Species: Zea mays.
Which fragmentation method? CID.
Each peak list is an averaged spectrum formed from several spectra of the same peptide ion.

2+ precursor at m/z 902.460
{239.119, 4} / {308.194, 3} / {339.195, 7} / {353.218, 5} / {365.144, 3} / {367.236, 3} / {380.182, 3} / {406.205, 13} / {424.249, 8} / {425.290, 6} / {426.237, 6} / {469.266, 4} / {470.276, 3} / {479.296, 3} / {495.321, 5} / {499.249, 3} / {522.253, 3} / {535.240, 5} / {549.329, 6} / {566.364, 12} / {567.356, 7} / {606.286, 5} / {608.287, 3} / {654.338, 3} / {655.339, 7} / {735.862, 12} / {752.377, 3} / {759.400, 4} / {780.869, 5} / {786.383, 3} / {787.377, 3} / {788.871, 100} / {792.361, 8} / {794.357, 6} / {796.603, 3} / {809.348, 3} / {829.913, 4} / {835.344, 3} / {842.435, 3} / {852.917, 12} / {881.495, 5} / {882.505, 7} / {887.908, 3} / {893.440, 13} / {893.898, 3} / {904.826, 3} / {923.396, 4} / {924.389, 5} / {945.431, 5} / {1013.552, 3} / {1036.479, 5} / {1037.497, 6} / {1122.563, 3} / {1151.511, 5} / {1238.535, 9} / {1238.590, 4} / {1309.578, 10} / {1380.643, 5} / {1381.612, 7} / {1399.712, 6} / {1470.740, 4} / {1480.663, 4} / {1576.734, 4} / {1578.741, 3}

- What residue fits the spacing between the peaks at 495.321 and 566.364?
  Between the peaks lies a gap of 71.043, matching alanine (A), for which the residue mass is 71.037.

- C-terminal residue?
  K, that is, lysine.

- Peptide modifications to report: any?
  Negative.

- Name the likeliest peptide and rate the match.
  VKPVAASDIMWAEAMGK
Match confidence: 99%
Alternative assignments: nothing close

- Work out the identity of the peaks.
  308.194: b3-NH3
339.195: internal PVAA
406.205: y4
426.237: internal PVAAS
495.321: b5
535.240: y5
549.329: b6-NH3
566.364: b6
606.286: y6
788.871: y15^2
792.361: y7
852.917: y16^2
881.495: b9
893.440: precursor-H2O^2
923.396: y8
1036.479: y9
1037.497: y9+i
1151.511: y10
1238.535: y11
1309.578: y12
1380.643: y13
1576.734: y15

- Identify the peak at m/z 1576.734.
  What appears at m/z 1576.734 is y15, namely the last 15 residues (PVAASDIMWAEAMGK), charge 1+.

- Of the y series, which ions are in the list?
  y4, y5, y6, y7, y8, y9, y10, y11, y12, y13, y15 and y16.

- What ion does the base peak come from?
  The peak at m/z 788.871 is assigned to y15^2, which represents the last 15 residues (PVAASDIMWAEAMGK), charge 2+.

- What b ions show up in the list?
  b5, b6 and b9.